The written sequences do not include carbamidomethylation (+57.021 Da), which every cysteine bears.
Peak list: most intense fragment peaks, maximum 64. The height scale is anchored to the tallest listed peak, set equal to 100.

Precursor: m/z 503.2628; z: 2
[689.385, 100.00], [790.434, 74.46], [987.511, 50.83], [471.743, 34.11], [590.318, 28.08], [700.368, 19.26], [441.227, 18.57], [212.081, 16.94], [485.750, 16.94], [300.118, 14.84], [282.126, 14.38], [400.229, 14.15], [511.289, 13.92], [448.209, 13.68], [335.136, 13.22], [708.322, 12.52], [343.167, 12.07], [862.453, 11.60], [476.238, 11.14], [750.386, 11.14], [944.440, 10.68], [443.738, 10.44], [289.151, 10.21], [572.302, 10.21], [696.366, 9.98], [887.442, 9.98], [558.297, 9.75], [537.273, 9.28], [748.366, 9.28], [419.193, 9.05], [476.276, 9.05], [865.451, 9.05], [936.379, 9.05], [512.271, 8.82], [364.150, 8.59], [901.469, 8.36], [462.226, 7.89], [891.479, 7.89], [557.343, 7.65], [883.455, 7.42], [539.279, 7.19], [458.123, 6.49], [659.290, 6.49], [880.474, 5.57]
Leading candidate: NTTVNELSK
Confidence: 0.99
Other possibilities: none
Mods: none; Formula: C41H72N12O17; Calculated mass: 1004.5138 Da; Error: -2.8 ppm; Cleavages seen: 5 of 8; Protein's organism: Flavobacterium johnsoniae; Order taken from the database: E6-K9
Matched peaks: 476.28 [y4]; 590.32 [y5]; 689.39 [y6]; 790.43 [y7]; 891.48 [y8]; 572.30 [y5-H2O]; 300.12 [b3-NH3]; 289.15 [a3]

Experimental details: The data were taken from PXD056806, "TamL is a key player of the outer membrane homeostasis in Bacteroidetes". The sample is from Flavobacterium johnsoniae. The sample: medium: CYE medium. Cleavage enzyme: trypsin. Instrument for these spectra: timsTOF Pro.